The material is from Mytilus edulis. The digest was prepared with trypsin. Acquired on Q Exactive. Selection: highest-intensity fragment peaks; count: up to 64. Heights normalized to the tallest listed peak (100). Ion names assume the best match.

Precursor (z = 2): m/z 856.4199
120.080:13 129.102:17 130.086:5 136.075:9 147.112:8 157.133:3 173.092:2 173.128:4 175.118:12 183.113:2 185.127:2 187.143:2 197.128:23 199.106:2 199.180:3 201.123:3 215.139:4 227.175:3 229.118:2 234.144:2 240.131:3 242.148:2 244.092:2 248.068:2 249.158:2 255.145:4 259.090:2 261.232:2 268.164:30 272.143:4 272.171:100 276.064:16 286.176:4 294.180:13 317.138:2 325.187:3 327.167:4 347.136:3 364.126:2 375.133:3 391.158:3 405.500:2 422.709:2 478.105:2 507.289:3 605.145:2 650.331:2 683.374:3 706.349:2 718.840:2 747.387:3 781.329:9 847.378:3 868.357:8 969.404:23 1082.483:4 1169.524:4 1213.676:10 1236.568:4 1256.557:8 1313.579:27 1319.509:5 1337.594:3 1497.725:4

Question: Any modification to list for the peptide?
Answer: Yes, the peptide is modified: carbamidomethylation on C13.

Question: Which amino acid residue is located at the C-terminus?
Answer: R = arginine.

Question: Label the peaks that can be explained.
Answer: 272.171 [y2]; 268.164 [b3-18]; 1313.579 [y12]; 969.404 [y8]; 197.128 [b2-18]; 276.064 [internal C(cam)D]; 175.118 [y1]; 781.329 [y6]; 136.075 [immonium Y]; 1256.557 [y11]; 868.357 [y7]; 1082.483 [y9]; 1169.524 [y10]; 255.145 [y2-17]; 215.139 [b2]; 286.176 [b3]; 173.128 [internal SI-28]; 201.123 [internal SI]; 157.133 [internal AI-28]; 173.092 [internal TA]; 242.148 [internal AIG]; 248.068 [internal C(cam)D-28]; 187.143 [a2]; 185.127 [internal AI]; 183.113 [internal SI-18]

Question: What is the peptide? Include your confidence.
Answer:
#1 LTAIGSSITSYAC(cam)DPR 99%

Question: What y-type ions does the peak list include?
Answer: y1, y2, y6, y7, y8, y9, y10, y11 and y12.